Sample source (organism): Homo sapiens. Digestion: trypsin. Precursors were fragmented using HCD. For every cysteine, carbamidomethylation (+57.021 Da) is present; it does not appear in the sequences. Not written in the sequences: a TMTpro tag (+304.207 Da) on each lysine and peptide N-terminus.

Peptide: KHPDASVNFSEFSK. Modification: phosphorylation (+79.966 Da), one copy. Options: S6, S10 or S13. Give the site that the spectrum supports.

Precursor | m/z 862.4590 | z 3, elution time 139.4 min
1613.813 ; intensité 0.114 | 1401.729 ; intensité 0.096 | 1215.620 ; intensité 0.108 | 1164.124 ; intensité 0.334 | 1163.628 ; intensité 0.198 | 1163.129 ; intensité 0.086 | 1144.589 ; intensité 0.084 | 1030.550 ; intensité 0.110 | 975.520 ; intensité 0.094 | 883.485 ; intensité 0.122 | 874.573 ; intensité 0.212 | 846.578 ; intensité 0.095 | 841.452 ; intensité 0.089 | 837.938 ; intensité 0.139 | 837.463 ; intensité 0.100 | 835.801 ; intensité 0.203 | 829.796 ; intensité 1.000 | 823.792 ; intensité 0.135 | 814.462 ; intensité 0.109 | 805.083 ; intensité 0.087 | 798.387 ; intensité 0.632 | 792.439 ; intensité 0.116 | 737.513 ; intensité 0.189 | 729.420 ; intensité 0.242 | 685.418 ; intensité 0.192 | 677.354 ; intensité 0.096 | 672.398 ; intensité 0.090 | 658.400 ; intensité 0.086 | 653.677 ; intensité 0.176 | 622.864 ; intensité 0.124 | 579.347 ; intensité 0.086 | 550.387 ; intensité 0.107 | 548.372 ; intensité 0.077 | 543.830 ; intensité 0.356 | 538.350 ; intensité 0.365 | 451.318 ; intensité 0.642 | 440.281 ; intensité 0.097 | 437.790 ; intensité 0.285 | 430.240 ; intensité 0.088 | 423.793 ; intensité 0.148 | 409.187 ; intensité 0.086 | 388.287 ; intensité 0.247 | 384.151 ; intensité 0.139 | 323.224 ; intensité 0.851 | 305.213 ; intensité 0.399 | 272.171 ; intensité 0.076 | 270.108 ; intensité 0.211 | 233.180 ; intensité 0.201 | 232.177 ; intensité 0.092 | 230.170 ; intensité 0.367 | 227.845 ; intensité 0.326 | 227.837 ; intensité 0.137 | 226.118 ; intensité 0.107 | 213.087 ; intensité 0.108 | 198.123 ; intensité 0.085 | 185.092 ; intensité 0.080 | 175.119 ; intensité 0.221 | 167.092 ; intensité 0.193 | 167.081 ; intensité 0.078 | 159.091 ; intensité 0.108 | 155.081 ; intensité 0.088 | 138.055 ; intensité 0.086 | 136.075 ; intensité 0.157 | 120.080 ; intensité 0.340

y2 at 538.350, y3 at 685.418 and y4 at 814.462 will fit S10 but will not fit S13. Supporting ion data: b6 2+ at 622.864, b7 2+ at 672.398 and b8 2+ at 729.420. Fit: S10, not S6. The site is S10: KHPDASVNFS[Phospho]EFSK.

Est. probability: 99%
Annotated peaks:
120.080 Imm-F
185.092 int(PD-CO)
213.087 int(PD)
305.213 intact tag
437.790 b2 2+
451.318 y1
538.350 y2
543.830 b4 2+
579.347 b5 2+
622.864 b6 2+
672.398 b7 2+
685.418 y3
729.420 b8 2+
737.513 b1
814.462 y4
829.796 prec-H3PO4 3+
837.463 b10-H3PO4 2+
846.578 a2
874.573 b2
883.485 y5-H3PO4
975.520 b12-H3PO4 2+
1030.550 y6-H3PO4
1144.589 y7-H3PO4
1401.729 y10-H3PO4
1613.813 y12-H3PO4